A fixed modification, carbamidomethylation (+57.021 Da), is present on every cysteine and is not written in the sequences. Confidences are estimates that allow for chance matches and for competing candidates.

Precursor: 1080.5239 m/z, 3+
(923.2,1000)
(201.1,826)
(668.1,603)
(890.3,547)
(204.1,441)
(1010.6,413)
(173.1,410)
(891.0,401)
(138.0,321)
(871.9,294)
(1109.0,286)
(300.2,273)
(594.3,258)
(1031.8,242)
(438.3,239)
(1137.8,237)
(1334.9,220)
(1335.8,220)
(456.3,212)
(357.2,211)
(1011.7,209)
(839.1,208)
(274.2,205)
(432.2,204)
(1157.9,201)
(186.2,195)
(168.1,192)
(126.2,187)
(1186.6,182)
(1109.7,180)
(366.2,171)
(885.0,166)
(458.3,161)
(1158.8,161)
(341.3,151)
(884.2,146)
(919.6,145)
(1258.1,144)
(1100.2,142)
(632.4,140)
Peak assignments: none
What it could be: unassigned

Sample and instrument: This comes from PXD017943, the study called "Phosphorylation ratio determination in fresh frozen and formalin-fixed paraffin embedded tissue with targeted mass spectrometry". Sample from Homo sapiens. Sample details: material: fresh frozen brain tissue; clinical group: normal brain. For these measurements the instrument was Orbitrap Fusion Lumos. Fragment m/z values are accurate only to about 0.5.